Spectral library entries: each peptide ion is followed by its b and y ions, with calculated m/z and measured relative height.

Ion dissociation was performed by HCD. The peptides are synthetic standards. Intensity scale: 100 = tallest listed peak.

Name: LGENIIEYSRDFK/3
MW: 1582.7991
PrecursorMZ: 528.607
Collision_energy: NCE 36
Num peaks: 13
147.113 34 y1
171.113 26 b2
294.181 51 y2
414.198 24 b4
472.727 6 y7^2
527.282 9 b5
529.269 13 y8^2
652.341 22 y5
735.865 14 y12^2
815.405 62 y6
944.447 100 y7
1057.531 99 y8
1170.615 9 y9

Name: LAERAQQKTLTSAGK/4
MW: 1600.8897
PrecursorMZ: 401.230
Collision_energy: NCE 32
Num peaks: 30
147.113 46 y1
181.605 2 y4^2
185.128 27 b2
204.134 92 y2
275.171 51 y3
288.671 2 y6^2
314.171 2 b3
335.188 1 b6^2
362.203 71 y4
399.217 5 b7^2
403.243 5 y8^2
430.249 6 y12^3
443.249 7 b12^3
463.251 100 y5
470.272 3 b4
473.263 22 y13^3
485.935 2 b14^3
496.942 73 y14^3
513.788 15 b9^2
541.309 6 b5
566.820 3 y11^2
570.330 2 b10^2
576.335 70 y6
644.870 3 y12^2
669.368 6 b6
677.383 94 y7
709.392 4 y13^2
797.426 9 b7
805.478 15 y8
1026.569 2 b9

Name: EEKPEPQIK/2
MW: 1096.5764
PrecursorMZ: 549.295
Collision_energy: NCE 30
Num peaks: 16
147.113 14 y1
259.092 4 b2
260.197 9 y2
356.205 4 y6^2
387.187 1 b3
388.255 1 y3
419.701 1 b7^2
420.253 26 y7^2
484.774 5 y8^2
485.308 44 y4
613.283 3 b5
614.351 4 y5
711.404 100 y6
838.394 4 b7
839.499 8 y7
951.478 3 b8

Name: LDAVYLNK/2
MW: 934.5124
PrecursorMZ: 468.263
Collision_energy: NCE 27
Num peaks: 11
147.113 7 y1
229.118 85 b2
261.156 33 y2
300.155 39 b3
374.240 22 y3
399.224 5 b4
537.303 77 y4
562.287 6 b5
636.372 30 y5
707.409 100 y6
822.436 74 y7